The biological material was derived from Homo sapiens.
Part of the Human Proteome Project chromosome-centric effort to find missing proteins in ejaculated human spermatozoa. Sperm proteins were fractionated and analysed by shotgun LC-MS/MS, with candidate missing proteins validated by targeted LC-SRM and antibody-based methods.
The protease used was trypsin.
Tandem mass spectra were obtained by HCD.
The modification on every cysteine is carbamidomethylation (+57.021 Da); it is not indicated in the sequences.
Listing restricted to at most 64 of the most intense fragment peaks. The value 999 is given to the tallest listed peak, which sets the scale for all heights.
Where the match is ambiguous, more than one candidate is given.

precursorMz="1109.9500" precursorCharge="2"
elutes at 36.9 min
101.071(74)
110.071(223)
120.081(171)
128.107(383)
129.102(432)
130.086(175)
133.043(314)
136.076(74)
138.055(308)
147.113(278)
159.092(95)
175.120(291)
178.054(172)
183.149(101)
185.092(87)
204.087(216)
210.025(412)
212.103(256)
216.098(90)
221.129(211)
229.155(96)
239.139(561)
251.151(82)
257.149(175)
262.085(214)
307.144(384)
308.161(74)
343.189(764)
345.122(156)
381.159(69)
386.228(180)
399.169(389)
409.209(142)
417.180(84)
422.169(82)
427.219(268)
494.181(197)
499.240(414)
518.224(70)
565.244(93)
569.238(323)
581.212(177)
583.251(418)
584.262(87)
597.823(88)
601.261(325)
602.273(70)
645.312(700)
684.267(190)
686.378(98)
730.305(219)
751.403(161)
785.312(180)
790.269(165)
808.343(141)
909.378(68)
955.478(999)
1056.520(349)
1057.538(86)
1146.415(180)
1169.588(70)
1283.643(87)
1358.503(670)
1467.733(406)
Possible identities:
- [Acetyl]-LTCTTELPDSCNTDFDCK (99%)
Mods: acetylation on the N-terminus; Precursor mass error: -0.4 ppm; Explained intensity: 38%; Bonds covered: 11 of 17; From protein: WAP four-disulfide core domain protein 8 (WFDC8, Q8IUA0); Taxon: Homo sapiens
Fragment assignments: y1 (147.113) | y2 (307.144) | y3 (422.169) | y4 (569.238) | y5 (684.267) | y6 (785.312) | y9 (1146.415) | y11 (1358.503) | b2 (257.149) | b3 (417.180) | b4 (518.224) | y1-H2O (129.102) | y1-NH3 (130.086) | b2-H2O (239.139) | b3-H2O (399.169) | b5-H2O (601.261) | b6-H2O (730.305) | a1 (128.107) | a2 (229.155) | Imm-F (120.081) | Imm-C(cam) (133.043)